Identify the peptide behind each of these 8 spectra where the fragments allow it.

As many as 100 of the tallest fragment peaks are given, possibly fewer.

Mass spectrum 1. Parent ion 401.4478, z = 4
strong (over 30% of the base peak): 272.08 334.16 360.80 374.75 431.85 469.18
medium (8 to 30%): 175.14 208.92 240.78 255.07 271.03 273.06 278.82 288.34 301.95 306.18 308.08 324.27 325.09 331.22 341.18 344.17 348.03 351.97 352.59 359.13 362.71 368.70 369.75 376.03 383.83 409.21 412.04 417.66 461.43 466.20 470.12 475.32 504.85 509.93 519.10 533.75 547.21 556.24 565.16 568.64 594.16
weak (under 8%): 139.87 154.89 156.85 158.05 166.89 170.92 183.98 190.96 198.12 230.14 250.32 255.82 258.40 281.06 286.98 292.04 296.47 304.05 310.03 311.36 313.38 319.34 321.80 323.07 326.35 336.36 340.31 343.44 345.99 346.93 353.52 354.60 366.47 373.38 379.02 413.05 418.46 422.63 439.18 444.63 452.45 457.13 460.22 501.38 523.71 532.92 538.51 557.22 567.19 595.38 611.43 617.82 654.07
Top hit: [TMT6plex]-RPQHNSSGAS[Phospho]PR, 95%
Intensity explained: 30% | Residues the ladder does not order: R1-Q3
Explained peaks: 175.14 y1, 272.08 y2, 306.18 b3 2+, 341.18 y3-H3PO4, 374.75 b4 2+, 431.85 b5 2+, 439.18 y3, 466.20 b2-NH3 or b6-H2O 2+, 469.18 y5-H3PO4, 470.12 y5-H3PO4 M+1, 475.32 b6 2+, 547.21 b8 2+, 567.19 y5, 611.43 b3

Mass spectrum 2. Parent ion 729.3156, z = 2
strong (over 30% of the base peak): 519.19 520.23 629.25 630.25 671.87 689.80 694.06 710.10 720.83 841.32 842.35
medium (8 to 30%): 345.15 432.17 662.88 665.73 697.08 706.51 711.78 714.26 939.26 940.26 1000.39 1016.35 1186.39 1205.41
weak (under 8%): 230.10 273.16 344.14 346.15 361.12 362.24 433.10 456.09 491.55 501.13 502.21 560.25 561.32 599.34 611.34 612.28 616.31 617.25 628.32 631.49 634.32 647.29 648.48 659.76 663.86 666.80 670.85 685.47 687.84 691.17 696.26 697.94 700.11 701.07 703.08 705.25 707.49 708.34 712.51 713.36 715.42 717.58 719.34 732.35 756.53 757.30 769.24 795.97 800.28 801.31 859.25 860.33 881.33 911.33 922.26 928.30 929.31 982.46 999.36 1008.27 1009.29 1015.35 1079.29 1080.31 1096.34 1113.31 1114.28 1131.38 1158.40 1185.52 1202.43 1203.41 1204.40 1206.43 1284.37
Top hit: [TMT6plex]-DSQS[Phospho]PDSAWR, 98%
Intensity explained: 30% | Residues the ladder does not order: S2-Q3, S4-D6, S7-A8, W9-R10
Explained peaks: 344.14 y2-NH3, 345.15 b1, 361.12 y2, 432.17 y3 or b2, 502.21 y4-NH3, 519.19 y4, 560.25 b3, 616.31 y5-H2O, 629.25 b4-H3PO4, 714.26 y6-NH3, 715.42 y6-NH3 M+1, 800.28 y7-H3PO4, 841.32 b6-H3PO4, 881.33 y7-NH3, 911.33 a6, 922.26 b6-NH3, 939.26 b6, 999.36 b8-H3PO4, 1015.35 y9-H3PO4, 1079.29 b8-H2O, 1080.31 b8-NH3, 1096.34 y9-NH3, 1113.31 y9, 1185.52 b9-H3PO4

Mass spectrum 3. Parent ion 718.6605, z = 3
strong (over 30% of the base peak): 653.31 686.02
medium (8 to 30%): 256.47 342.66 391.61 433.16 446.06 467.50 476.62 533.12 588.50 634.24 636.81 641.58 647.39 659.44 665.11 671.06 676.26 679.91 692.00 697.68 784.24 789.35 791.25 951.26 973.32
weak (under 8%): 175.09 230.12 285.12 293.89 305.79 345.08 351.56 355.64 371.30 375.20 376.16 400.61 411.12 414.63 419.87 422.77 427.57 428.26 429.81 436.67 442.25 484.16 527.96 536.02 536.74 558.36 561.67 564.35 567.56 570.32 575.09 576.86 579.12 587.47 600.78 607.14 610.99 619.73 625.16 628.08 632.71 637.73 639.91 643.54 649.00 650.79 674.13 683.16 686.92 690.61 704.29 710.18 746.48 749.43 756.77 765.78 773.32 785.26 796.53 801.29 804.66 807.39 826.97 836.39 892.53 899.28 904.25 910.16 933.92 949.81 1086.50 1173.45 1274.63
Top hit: [TMT6plex]-RGS[Phospho]GDTSIS[Phospho]IDTEASIR, 65%; alternatively [TMT6plex]-RGS[Phospho]GDTS[Phospho]ISIDTEASIR, 30%
Too few site-determining ions to place the modification firmly.
Explained peaks, assuming the first: 175.09 y1, 342.66 b5-H3PO4 2+, 375.20 y3, 391.61 b5 2+, 428.26 y4-H2O, 446.06 y4, 576.86 b9-H3PO4 2+, 659.44 y6-NH3, 676.26 y6, 686.02 prec-H3PO4 3+, 791.25 y7, 807.39 y15-H3PO4 2+, 933.92 b15 2+, 1086.50 y10-H3PO4, 1274.63 y12-H3PO4

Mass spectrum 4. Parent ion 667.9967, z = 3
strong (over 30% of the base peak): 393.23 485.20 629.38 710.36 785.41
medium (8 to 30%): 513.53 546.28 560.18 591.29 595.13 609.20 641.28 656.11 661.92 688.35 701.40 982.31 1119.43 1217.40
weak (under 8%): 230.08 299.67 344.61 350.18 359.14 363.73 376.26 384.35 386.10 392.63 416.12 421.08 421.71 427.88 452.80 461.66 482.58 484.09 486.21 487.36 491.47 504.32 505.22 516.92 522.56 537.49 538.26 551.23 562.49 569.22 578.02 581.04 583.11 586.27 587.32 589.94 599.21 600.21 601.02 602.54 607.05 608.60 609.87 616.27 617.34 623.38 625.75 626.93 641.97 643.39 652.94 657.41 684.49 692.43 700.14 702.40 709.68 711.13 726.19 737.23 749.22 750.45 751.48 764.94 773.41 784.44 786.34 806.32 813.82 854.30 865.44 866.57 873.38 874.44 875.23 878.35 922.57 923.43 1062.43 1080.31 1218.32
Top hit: [TMT6plex]-EGS[Phospho]PGSQQHPPSQK[TMT6plex], 98%
Intensity explained: 56% | Residues the ladder does not order: E1-S3, P4-G5
Explained peaks: 376.26 y1, 393.23 y5 2+, 485.20 b3-H3PO4, 486.21 b3-H3PO4 M+1, 504.32 y2, 560.18 b9-H3PO4 2+, 583.11 b3, 589.94 y8 2+, 591.29 y3, 609.20 b9 2+ or b10-H3PO4 2+, 657.41 b11-H3PO4 2+, 688.35 y4, 710.36 y11 2+, 737.23 b5, 764.94 b13-H3PO4 2+, 773.41 y13-H3PO4 2+, 785.41 y5, 786.34 y5 M+1, 922.57 y6, 923.43 y6 M+1, 1080.31 b8, 1119.43 b9-H3PO4, 1217.40 b9, 1218.32 b9 M+1

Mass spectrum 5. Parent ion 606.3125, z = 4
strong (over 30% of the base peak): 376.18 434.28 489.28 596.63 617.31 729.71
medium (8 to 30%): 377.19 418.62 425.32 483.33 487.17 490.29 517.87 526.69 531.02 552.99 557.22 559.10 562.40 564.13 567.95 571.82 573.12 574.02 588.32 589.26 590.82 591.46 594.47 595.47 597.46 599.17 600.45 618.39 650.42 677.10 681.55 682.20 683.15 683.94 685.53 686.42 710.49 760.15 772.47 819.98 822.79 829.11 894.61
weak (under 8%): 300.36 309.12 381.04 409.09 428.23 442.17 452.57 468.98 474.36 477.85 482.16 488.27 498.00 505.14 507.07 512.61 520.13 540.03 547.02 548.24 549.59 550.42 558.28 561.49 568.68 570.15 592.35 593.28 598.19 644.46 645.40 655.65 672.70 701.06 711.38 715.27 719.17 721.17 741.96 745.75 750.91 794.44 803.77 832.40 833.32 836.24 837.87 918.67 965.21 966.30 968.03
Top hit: [TMT6plex]-SST[Phospho]PPGESYFGVSSLQLK[TMT6plex], 50%; alternatively [TMT6plex]-SS[Phospho]TPPGESYFGVSSLQLK[TMT6plex], 30%; alternatively [TMT6plex]-S[Phospho]STPPGESYFGVSSLQLK[TMT6plex], 15%
Too few site-determining ions to place the modification firmly.
Explained peaks, assuming the first: 376.18 y1, 377.19 y1 M+1, 487.17 b3-H3PO4, 489.28 y2, 490.29 y2 M+1, 557.22 a3, 617.31 y3, 618.39 y3 M+1, 682.20 b4, 710.49 b11 2+, 729.71 y11 2+, 836.24 b6, 965.21 b7, 966.30 b7 M+1

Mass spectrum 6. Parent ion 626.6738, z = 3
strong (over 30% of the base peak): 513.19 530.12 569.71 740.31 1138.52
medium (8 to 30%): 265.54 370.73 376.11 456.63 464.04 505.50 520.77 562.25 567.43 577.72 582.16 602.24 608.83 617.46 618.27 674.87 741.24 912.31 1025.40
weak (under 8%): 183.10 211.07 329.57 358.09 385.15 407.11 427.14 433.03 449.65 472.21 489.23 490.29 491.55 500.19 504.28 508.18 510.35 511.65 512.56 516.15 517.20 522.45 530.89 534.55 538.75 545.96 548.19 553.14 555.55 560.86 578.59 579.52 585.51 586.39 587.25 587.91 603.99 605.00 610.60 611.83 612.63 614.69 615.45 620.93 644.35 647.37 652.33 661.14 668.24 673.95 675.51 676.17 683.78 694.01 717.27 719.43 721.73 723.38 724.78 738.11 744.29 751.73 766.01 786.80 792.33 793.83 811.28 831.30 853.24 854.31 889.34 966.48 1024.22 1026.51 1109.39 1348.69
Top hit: [TMT6plex]-SIS[Phospho]FPALLPIPGSNR, 65%; alternatively [TMT6plex]-S[Phospho]ISFPALLPIPGSNR, 35%
Too few site-determining ions to place the modification firmly.
Explained peaks, assuming the first: 265.54 y5 2+, 370.73 y7 2+, 376.11 y3, 427.14 y8 2+, 433.03 y4, 456.63 b6 2+, 464.04 b7-H3PO4 2+, 513.19 b7 2+, 520.77 b8-H3PO4 2+, 530.12 y5, 569.71 b8 2+, 674.87 b10 2+, 724.78 y13 2+, 740.31 y7, 741.24 y7 M+1, 744.29 b4, 912.31 b6, 966.48 y9, 1025.40 b7, 1026.51 b7 M+1, 1138.52 b8, 1348.69 b10

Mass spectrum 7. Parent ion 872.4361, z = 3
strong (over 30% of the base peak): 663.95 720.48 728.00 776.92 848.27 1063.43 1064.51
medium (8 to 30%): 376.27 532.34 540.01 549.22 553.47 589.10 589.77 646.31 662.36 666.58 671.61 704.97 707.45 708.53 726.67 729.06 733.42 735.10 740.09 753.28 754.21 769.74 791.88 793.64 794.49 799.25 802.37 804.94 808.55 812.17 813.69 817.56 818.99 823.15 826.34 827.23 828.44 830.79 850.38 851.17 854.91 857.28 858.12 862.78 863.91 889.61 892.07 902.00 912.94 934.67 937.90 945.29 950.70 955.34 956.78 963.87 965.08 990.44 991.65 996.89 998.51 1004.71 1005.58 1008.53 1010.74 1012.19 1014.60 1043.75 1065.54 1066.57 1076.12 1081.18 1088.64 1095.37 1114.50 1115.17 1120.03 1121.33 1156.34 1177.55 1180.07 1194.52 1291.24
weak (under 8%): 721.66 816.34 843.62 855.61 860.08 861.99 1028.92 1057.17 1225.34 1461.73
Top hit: [TMT6plex]-GS[Phospho]VHS[Phospho]LDAGLLLPSGDPFSK[TMT6plex], 99%
Intensity explained: 29% | Residues the ladder does not order: G1-S5, L6-L10, P13-D16, P17-S19
Explained peaks: 376.27 y1, 663.95 b10 2+, 671.61 b11-H3PO4 2+, 707.45 y4, 720.48 b11 2+, 728.00 b12-H3PO4 2+, 776.92 b12 2+, 816.34 b13-H2O 2+, 848.27 b15-H3PO4 2+, 857.28 b5, 858.12 b5 M+1, 860.08 b14-H2O 2+, 1063.43 y8

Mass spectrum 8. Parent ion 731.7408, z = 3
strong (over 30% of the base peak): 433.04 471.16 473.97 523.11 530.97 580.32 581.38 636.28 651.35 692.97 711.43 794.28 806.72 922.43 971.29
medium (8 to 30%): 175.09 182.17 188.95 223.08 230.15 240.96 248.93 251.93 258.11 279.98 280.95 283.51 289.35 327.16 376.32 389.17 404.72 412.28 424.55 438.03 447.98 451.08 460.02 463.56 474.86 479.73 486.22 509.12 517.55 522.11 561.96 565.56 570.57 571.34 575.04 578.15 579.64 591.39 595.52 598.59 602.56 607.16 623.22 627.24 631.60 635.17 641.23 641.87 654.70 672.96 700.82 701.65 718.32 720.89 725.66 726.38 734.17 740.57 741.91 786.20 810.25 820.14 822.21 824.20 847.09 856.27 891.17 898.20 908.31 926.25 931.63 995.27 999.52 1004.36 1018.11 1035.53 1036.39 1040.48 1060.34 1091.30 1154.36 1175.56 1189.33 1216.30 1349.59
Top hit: [TMT6plex]-TAS[Phospho]PLEHILQTLFGK[TMT6plex], 90%; alternatively [TMT6plex]-T[Phospho]ASPLEHILQTLFGK[TMT6plex], 10%
Too few site-determining ions to place the modification firmly.
Intensity explained: 37% | Residues the ladder does not order: T1-E6
Explained peaks, assuming the first: 376.32 y1, 433.04 y2, 471.16 b3-H3PO4, 473.97 b7-H3PO4 2+, 523.11 b7 2+, 530.97 b8-H3PO4 2+, 575.04 y8 2+, 579.64 b8 2+, 580.32 y3, 581.38 y3 M+1, 636.28 b9 2+, 651.35 b10-H3PO4 2+, 692.97 y4, 794.28 y5, 810.25 b6-H3PO4, 908.31 b6, 922.43 y6, 1035.53 y7

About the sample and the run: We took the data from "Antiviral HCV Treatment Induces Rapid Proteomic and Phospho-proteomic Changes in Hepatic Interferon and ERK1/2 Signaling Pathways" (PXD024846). The sample under study is from Homo sapiens. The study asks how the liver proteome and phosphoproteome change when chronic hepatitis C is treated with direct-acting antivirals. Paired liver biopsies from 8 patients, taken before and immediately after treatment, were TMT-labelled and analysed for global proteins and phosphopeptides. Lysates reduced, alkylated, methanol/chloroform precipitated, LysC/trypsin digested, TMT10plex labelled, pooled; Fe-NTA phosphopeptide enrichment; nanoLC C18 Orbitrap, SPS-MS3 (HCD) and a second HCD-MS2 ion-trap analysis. MS used: Orbitrap Fusion. Fragment tolerance: 0.5 m/z.